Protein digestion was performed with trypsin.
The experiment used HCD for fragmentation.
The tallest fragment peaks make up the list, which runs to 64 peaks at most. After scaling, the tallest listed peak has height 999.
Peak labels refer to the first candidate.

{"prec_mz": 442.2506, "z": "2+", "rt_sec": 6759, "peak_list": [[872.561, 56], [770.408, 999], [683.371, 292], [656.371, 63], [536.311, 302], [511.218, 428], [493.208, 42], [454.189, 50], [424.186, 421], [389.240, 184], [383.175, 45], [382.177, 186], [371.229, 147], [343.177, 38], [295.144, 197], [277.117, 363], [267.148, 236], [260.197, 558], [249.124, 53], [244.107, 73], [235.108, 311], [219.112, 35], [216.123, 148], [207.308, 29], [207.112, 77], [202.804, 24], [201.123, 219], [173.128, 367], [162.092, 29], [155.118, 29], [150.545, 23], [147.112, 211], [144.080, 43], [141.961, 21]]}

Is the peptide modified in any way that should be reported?
No modifications to list.

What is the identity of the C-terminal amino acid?
K, that is, lysine.

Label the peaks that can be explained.
y1 at 147.112, y2 at 260.197, y3 at 389.240, y4 at 536.311, y5 at 683.371, y6 at 770.408, b2 at 201.123, y3-H2O at 371.229, a2 at 173.128, SF-CO internal at 207.112, SF internal at 235.108, FE-CO internal at 249.124, FF-CO internal at 267.148, FE internal at 277.117, FF internal at 295.144, SFF internal at 382.177, FFE internal at 424.186, SFFE internal at 511.218

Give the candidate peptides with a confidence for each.
ISFFEIK
Certainty: secure